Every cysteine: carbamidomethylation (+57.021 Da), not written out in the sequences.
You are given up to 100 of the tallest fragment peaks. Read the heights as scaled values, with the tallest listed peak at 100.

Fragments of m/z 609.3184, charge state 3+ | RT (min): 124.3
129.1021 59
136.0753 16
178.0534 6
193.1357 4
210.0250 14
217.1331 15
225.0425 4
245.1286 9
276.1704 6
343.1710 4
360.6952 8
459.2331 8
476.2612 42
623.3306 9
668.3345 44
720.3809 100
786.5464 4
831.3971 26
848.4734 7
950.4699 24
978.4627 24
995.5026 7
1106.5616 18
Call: GERPLDYFKPFPGFR
Estimated probability: 0.99
Could also be: none close
Formula: C88H124N22O21
Calculated monoisotopic mass: 1824.9311 Da
Precursor error: +1.2 ppm
Matched intensity: 79%
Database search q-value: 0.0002
Residues whose order the peaks leave open: G1-R3, P4-D6, P12-R15
Peak assignments: y6 = 720.3809 | b6 = 668.3345 | y4 = 476.2612 | b7 = 831.3971 | b8 = 978.4627 | a8 = 950.4699 | b9 = 1106.5616 | immonium Y = 136.0753 | int. PF-CO = 217.1331 | y5 = 623.3306 | int. PF = 245.1286 | y6²⁺ = 360.6952 | y4-NH3 = 459.2331 | y7 = 848.4734 | int. FK = 276.1704 | b3 = 343.1710

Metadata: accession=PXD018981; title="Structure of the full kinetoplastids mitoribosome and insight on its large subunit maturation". The study covers Leishmania tarentolae and Trypanosoma cruzi cruzi. Enzyme: trypsin. Instrument = Q Exactive.